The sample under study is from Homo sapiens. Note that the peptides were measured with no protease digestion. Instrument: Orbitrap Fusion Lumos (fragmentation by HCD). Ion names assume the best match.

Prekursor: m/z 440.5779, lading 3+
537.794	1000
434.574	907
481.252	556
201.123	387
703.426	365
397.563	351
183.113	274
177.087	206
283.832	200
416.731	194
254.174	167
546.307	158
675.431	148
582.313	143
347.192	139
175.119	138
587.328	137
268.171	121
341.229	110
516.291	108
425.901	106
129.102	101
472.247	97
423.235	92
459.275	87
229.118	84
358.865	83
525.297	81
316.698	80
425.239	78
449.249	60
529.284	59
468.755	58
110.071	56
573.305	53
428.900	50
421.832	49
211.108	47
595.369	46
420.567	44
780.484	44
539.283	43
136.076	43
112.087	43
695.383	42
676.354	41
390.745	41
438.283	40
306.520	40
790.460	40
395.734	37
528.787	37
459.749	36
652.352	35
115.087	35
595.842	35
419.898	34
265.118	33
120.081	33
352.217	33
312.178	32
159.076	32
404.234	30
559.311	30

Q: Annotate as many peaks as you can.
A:
175.119  y1 +R
423.235  y3 +FT
347.192  y6^2+ +GGR
425.239  y7^2+ +R
546.307  y9^2+ +LE
595.842  y10^2+ +V
397.563  y10^3+
229.118  b2 +EV
449.249  b8^2+
573.305  b10^2+ +FT
676.354  y6-NH3
416.731  y7-NH3^2+
481.252  y8-NH3^2+
537.794  y9-NH3^2+
587.328  y10-NH3^2+
211.108  b2-H2O
201.123  a2
434.574  parent-H2O^3+
112.087  immonium R-NH3
120.081  immonium F

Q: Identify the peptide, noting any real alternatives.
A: EVLERGGRFTR
Confidence in the match: very strong